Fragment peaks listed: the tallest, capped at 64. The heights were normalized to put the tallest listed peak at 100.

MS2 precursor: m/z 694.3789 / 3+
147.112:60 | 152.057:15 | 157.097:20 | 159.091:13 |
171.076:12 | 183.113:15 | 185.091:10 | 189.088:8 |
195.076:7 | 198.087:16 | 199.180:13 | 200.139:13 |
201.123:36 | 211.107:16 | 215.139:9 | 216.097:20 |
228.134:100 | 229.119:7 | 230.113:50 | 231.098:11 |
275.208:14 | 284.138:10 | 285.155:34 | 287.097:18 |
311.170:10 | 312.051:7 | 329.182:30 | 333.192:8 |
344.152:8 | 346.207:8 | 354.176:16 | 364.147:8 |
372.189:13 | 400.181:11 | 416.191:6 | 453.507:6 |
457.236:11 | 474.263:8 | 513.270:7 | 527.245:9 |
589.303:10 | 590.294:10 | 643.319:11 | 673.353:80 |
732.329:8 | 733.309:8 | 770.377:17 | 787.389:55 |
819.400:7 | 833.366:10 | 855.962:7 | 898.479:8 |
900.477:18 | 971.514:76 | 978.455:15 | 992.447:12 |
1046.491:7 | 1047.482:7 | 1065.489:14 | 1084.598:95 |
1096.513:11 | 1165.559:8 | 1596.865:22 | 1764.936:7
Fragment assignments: 228.13 int VQ, 1084.60 y10, 673.35 y6, 971.51 y9, 147.11 y1, 787.39 y7, 201.12 int SI, 285.16 b3, 329.18 int QSI, 1596.87 y15, 157.10 b2, 216.10 int QS, 287.10 int DGN, 900.48 y8, 198.09 int QS-H2O, 354.18 b4-H2O, 183.11 int SI-H2O, 275.21 y2, 372.19 b4, 200.14 int VQ-CO, 400.18 int LDGN, 311.17 int QSI-H2O, 527.25 int PGEDK, 229.12 int LD
First choice: GVQSILDGNILAINPGEDKK
Estimated confidence: near certain
Elemental formula: C90H153N25O31; Calculated mass: 2080.1164 Da; Mass error: -0.8 ppm; Explained intensity: 65%; Backbone bonds with an ion: 11 of 19; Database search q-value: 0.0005; Protein match: Clustered mitochondria protein homolog (clu-1, P34466); Precursor neutral mass: 2080.115 Da; Residues whose order the peaks leave open: G1-V2, L6-I10, P15-D18

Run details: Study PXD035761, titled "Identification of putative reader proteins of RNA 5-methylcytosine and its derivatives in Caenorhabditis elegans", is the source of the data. The specimen is from Caenorhabditis elegans. Conditions of this sample: material: whole worm lysate, RNA bait pulldown; time: gravid adult; medium: NGM plates with E. coli HB101. Protein digestion was performed with trypsin. Spectra from Q Exactive. Peaks come from MaxQuant's processed lists, in which most multiply charged fragments are given as 1+.